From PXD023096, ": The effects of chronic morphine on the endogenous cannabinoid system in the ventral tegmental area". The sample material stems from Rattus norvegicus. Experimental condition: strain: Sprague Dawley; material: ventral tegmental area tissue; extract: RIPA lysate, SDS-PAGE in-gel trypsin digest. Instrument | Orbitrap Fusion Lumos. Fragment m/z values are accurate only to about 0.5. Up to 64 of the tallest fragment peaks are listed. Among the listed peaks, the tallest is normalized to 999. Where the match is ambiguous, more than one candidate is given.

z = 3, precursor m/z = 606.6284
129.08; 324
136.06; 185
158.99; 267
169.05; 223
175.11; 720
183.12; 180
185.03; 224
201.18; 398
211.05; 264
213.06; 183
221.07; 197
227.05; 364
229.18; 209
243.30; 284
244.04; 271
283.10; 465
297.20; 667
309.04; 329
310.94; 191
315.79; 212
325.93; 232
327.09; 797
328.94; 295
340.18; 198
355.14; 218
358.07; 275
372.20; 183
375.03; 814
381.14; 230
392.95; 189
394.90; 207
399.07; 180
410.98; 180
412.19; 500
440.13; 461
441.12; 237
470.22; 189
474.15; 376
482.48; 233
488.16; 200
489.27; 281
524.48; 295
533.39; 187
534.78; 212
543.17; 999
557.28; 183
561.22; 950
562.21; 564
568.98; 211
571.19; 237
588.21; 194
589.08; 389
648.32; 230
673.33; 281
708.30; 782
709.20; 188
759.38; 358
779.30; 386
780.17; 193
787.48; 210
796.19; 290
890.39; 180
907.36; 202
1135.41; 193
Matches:
* (-nh3)-QTNLENLDQAFSVAER [firm]
Modified residues: ammonia loss on the N-terminus
Precursor error: +2.3 ppm
Matched intensity: 42%
Bonds covered: 12 of 15
Protein's organism: Rattus norvegicus
Residues whose order the peaks leave open: Q1-T2, E5-N6, A14-E15
Labelled peaks: 175.11 (y1), 185.03 (a2), 213.06 (b2), 309.04 (b3-H2O), 327.09 (b3), 358.07 (y3-NH3), 375.03 (y3), 440.13 (b4), 474.15 (y4), 543.17 (y5-H2O), 561.22 (y5), 708.30 (y6), 709.20 (y6 isotope), 779.30 (y7), 780.17 (y7 isotope), 796.19 (b7), 890.39 (y8-NH3), 907.36 (y8), 1135.41 (y10)